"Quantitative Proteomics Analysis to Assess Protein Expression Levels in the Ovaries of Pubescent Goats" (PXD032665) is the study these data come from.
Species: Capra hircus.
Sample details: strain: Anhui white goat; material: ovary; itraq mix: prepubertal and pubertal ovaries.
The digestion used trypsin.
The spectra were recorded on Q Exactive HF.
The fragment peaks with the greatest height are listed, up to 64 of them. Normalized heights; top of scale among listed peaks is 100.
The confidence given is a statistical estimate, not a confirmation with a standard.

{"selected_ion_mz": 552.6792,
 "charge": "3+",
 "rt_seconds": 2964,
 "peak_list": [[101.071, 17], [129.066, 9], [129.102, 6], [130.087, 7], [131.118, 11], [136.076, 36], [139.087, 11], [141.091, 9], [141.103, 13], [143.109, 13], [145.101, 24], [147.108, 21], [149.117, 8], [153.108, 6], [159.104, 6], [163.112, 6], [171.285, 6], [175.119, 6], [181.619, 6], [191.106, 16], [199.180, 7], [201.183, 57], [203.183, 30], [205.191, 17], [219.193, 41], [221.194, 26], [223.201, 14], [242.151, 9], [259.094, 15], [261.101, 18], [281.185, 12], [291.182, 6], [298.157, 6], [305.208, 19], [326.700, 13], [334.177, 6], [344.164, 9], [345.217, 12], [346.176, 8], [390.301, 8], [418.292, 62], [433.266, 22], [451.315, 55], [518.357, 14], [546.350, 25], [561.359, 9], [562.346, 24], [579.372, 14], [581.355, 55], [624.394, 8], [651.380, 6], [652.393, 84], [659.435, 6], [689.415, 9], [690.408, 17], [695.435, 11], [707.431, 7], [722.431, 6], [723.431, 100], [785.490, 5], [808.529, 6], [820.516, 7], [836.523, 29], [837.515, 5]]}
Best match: [+304.2054]-LYAAILQQK[+304.2054], 99%
Formula: C63[13C]14H130N18[15N]2O19
Matched intensity: 45%
Annotation: [(101.071, "imm Q"), (136.076, "imm Y"), (242.151, "int(LQ)"), (390.301, "a1"), (418.292, "b1"), (451.315, "y1"), (561.359, "y2-H2O"), (562.346, "y2-NH3"), (579.372, "y2"), (581.355, "b2"), (624.394, "a3"), (652.393, "b3"), (690.408, "y3-NH3"), (695.435, "a4"), (707.431, "y3"), (723.431, "b4"), (820.516, "y4")]